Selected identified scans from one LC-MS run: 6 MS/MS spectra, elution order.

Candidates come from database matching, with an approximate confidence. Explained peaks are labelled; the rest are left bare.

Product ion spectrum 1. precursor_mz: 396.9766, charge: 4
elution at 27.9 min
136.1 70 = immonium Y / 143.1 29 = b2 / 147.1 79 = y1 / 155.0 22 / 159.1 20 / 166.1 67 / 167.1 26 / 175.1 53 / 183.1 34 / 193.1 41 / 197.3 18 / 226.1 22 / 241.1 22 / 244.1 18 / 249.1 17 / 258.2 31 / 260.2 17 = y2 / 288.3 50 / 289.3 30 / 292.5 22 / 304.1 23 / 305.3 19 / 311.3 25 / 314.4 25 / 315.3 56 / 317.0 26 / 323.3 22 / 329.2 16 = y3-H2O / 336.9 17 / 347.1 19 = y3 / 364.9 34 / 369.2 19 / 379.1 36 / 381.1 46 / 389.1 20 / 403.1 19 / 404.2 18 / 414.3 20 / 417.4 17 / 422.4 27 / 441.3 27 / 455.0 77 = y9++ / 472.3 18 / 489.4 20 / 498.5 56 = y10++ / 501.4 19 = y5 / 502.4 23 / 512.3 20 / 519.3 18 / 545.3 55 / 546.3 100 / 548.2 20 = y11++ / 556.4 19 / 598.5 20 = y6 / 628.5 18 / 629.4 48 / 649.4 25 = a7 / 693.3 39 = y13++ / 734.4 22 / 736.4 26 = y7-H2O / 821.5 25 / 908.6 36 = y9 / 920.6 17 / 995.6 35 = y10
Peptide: AAGYKVSPGRPPGSIK
Est. probability: 99%
Formula: C71H117N21O20
Intensity explained: 30%
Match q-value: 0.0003
Measured neutral mass: 1583.877 Da
Residues whose order the peaks leave open: Y4-K5, P8-R10, P12-G13

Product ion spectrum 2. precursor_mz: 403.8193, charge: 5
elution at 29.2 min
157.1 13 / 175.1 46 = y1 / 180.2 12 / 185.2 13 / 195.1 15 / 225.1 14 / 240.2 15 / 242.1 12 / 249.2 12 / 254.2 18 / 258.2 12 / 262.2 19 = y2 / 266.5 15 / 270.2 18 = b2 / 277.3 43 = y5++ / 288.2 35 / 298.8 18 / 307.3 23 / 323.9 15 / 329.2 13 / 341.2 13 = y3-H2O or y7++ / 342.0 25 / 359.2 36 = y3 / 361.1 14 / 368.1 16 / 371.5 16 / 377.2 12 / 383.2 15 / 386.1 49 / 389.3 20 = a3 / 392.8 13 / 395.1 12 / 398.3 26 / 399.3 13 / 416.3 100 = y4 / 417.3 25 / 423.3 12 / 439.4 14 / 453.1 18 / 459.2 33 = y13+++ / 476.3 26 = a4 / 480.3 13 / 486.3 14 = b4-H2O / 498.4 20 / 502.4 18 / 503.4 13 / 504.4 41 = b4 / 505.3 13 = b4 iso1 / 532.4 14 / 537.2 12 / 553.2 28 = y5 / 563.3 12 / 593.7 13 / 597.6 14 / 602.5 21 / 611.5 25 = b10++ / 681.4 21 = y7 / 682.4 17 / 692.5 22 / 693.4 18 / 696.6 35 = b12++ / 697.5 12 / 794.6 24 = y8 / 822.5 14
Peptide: RLFSHPREPTLGAHGPSR
Est. probability: 99%
Formula: C88H139N31O24
Intensity explained: 42%
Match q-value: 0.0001
Measured neutral mass: 2014.060 Da
Residues whose order the peaks leave open: R1-L2, F3-S4, P6-T10

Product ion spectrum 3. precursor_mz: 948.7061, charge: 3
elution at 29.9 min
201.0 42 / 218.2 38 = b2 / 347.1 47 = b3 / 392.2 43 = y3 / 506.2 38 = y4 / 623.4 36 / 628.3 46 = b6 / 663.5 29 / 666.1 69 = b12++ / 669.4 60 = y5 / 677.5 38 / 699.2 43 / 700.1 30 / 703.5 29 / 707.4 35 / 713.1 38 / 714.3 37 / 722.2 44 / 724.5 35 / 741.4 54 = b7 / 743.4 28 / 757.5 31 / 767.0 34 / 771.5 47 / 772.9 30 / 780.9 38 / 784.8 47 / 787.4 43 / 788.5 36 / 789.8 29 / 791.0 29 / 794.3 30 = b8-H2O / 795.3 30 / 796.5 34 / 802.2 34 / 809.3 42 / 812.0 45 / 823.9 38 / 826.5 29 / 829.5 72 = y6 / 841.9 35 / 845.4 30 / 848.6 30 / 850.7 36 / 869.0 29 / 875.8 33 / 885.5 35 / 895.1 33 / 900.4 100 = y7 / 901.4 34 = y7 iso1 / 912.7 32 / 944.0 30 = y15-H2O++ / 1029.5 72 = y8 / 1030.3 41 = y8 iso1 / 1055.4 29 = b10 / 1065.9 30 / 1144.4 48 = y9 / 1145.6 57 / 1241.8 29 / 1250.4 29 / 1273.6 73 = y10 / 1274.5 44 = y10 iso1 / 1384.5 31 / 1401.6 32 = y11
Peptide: C(+57.02)GESGHLAKDC(+57.02)DLQEDEAC(+57.02)YNC(+57.02)GR
Est. probability: 99%
Formula: C110H170N36O45S4
Intensity explained: 39%
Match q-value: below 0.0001
Measured neutral mass: 2843.096 Da
Residues whose order the peaks leave open: C1-G2, S4-H6, A8-D10, C11-D12, C22-R24

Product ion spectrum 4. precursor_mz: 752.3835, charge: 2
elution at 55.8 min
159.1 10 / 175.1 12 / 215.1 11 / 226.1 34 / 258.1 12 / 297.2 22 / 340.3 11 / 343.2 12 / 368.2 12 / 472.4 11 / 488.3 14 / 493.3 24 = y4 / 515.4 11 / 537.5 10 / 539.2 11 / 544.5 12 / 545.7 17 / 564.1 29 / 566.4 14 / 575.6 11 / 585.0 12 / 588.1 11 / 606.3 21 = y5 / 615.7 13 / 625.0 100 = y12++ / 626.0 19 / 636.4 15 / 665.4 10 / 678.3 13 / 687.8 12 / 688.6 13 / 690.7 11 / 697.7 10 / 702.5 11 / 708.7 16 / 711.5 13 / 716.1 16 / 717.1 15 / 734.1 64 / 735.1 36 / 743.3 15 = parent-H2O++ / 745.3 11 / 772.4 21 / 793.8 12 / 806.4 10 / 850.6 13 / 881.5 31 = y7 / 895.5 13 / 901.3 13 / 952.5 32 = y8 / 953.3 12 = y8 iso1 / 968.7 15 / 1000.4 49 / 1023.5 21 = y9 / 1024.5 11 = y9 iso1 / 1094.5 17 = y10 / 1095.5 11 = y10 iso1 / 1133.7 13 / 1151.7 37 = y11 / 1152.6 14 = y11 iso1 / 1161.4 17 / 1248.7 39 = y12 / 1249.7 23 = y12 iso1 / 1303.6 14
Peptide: VGVPGAAAFQLGC(+57.02)EK
Est. probability: 99%
Formula: C66H106N18O20S
Intensity explained: 34%
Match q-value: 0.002
Measured neutral mass: 1502.752 Da
Residues whose order the peaks leave open: V1-V3, F9-Q10, G12-K15

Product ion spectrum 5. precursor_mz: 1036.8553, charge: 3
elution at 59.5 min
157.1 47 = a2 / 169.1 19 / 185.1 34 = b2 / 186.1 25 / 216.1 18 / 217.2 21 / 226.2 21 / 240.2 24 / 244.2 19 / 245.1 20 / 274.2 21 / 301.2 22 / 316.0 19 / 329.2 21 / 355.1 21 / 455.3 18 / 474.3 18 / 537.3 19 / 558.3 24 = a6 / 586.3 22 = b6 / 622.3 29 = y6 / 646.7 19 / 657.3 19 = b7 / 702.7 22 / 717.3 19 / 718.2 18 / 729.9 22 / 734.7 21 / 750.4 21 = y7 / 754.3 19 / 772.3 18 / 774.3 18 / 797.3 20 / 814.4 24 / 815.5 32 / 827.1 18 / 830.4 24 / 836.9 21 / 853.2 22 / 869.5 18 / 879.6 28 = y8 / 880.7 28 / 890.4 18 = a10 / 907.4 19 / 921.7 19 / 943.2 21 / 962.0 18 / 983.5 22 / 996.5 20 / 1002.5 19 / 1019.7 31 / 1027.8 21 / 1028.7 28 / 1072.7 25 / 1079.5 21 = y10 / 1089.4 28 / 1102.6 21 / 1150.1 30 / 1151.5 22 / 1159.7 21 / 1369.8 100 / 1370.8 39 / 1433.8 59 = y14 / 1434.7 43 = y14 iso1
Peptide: AITDGQAGFGNDTLSKVPGISSIEQGM(+15.99)TGLK
Est. probability: 90%
Formula: C132H218N36O48S
Intensity explained: 23%
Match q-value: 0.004
Measured neutral mass: 3107.544 Da
Residues whose order the peaks leave open: A1-I2, T3-Q6, G8-V17, P18-S21, S22-I23, G26-K31

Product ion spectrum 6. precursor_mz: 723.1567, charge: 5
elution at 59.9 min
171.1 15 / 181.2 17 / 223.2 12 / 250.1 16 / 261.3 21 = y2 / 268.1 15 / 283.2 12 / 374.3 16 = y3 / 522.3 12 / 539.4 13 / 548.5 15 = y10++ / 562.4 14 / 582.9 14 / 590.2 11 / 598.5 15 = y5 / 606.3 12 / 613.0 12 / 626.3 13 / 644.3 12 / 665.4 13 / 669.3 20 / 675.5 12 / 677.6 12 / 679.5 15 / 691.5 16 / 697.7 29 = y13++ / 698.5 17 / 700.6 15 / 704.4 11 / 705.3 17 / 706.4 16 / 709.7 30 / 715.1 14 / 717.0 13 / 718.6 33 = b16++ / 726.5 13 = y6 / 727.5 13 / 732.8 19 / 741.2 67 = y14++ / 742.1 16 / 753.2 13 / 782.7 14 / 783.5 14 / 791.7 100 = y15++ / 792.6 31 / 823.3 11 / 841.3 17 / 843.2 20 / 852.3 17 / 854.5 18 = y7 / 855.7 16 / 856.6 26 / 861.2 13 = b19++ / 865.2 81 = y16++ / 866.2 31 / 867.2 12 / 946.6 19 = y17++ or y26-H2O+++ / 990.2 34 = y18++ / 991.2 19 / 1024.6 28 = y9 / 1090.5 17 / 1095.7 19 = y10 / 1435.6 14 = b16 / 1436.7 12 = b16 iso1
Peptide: SGGGSGGPLSHFYSGSPTSYFTSGLQAGLKQSHLNK
Est. probability: 90%
Formula: C159H239N45O52
Intensity explained: 43%
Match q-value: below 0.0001
Measured neutral mass: 3610.747 Da
Residues whose order the peaks leave open: S1-S16, P17-T18, G24-Q26, G28-L29, S32-H33, N35-K36

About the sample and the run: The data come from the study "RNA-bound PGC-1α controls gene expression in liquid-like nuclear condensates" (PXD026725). Sample species: Mus musculus. The study asks how the C-terminal domain of the transcriptional coactivator PGC-1α binds RNA and assembles protein complexes in muscle cells. Recombinant His-tagged PGC-1α CTD was used to pull down interacting proteins from C2C12 myotube nuclear extracts, with or without RNase treatment, against no-bait controls; TMT proteomics was also performed. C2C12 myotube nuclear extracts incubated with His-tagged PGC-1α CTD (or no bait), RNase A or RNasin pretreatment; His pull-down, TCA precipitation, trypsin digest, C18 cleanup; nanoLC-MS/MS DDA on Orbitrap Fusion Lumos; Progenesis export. The protein sample was treated with trypsin for digestion. Expect fragment mass errors of up to 0.5 m/z.